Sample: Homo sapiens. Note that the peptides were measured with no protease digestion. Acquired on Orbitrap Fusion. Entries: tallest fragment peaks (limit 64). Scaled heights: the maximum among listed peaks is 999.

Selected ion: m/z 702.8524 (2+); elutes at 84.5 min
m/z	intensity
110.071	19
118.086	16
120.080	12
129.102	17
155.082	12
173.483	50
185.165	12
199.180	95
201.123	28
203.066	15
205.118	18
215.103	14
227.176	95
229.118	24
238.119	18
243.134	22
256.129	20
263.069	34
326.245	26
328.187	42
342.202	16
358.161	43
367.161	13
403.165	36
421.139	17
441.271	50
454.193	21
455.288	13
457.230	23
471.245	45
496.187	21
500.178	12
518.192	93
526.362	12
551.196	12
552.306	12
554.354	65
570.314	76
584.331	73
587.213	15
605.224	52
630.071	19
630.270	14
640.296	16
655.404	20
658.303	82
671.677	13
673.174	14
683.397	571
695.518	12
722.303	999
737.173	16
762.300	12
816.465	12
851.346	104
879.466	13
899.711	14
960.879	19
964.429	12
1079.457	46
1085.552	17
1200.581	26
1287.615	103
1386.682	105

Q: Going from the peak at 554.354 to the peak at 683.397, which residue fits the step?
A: The gap is 129.043, which matches glutamate (E), residue mass 129.043.

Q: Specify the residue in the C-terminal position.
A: That is valine (V).

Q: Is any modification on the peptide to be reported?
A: Yes, the peptide carries oxidation on M10.

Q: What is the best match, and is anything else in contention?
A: ILVDLEPGTM[Oxidation]DSV - 99%

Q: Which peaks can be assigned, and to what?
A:
118.086	y1+
155.082	int(PG)
199.180	a2+
201.123	int(DL-CO)
203.066	int(DS)
205.118	y2+
215.103	int(VD)
227.176	b2+
229.118	int(DL)
238.119	int(PGT-H2O)
243.134	int(LE)
256.129	int(PGT)
263.069	int(M[Oxidation]D)
326.245	b3+
328.187	int(LVD)
358.161	int(DLE)
403.165	int(PGTM[Oxidation])
421.139	int(GTM[Oxidation]D)
441.271	b4+
457.230	int(VDLE)
518.192	int(PGTM[Oxidation]D)
526.362	a5+
554.354	b5+
605.224	int(PGTM[Oxidation]DS)
655.404	a6+
658.303	y7-CH4SO+
683.397	b6+
722.303	y7+
851.346	y8+
964.429	y9+
1079.457	y10+
1085.552	b10+
1200.581	b11+
1287.615	b12+

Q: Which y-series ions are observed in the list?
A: y1, y2, y7, y8, y9 and y10.

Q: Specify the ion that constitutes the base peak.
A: At m/z 722.303: y7+, corresponding to the last 7 residues (PGTMDSV), charge 1+.